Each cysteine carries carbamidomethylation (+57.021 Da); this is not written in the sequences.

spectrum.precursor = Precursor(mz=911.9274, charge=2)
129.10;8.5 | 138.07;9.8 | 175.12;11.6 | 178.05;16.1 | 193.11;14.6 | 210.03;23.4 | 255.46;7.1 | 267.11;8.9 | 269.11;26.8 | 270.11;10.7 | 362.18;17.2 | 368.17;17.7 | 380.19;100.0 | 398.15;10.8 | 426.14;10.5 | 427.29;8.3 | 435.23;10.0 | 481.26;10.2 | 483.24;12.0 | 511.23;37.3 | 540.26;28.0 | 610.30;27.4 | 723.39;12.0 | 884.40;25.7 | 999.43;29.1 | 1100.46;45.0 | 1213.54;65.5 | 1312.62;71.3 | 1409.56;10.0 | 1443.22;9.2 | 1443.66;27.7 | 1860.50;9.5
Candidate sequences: {"LEHMVLTDASADMFSR": "99%"}
Chemical formula: C77H123N21O26S2; Mass error: +0.7 ppm; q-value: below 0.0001; From protein: RNase III domain-containing protein (LtaPh_2713600, A0A640KJA7); Location: 147-162; Measured neutral mass: 1821.840 Da; Residues whose order the peaks leave open: L1-H3, A9-D12, M13-S15
Assignments:
175.12 y1
540.26 y4
884.40 y8
999.43 y9
1100.46 y10
1213.54 y11
1312.62 y12
1443.66 y13
380.19 b3
511.23 b4
610.30 b5
723.39 b6
362.18 b3-H2O
483.24 a4
267.11 int(EH)
269.11 int(HM)
368.17 int(HMV)
398.15 int(EHM)
481.26 int(HMVL)

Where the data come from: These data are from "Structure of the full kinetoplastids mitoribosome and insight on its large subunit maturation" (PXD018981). The study's record names Leishmania tarentolae and Trypanosoma cruzi cruzi. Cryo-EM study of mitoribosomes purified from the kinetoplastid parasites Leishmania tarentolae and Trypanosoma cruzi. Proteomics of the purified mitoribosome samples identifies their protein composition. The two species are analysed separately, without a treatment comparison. Cleavage enzyme: trypsin. Fragment spectra were generated by HCD and measured on Q Exactive.